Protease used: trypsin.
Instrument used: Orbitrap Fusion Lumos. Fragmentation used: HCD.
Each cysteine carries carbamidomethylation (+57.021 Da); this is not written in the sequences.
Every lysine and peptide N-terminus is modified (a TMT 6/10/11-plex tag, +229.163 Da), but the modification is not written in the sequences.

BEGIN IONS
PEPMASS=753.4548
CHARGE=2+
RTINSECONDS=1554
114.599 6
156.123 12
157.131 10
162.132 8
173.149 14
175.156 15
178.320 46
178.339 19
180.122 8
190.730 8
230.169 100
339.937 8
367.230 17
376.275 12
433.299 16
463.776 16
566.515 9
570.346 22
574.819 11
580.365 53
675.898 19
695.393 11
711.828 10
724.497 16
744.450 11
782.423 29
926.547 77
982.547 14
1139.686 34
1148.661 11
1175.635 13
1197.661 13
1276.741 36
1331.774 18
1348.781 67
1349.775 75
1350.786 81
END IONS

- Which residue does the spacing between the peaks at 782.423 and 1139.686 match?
  The observed gap, 357.263, agrees with the residue mass of lysine (K) with a TMT 6/10/11-plex tag, 357.258.

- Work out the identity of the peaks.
  376.275 y1, 433.299 y2, 580.365 y3, 695.393 y4, 782.423 y5, 1139.686 y6, 570.346 y6(2+), 367.230 b1, 724.497 b2, 926.547 b4, 463.776 b4(2+), 744.450 parent-18(2+), 230.169 tag ion

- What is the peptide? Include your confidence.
  HKSDFGK 0.99

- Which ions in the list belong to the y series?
  y1, y2, y3, y4, y5 and y6.

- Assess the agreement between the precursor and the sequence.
  Computed m/z 753.4558, giving -1.3 ppm error.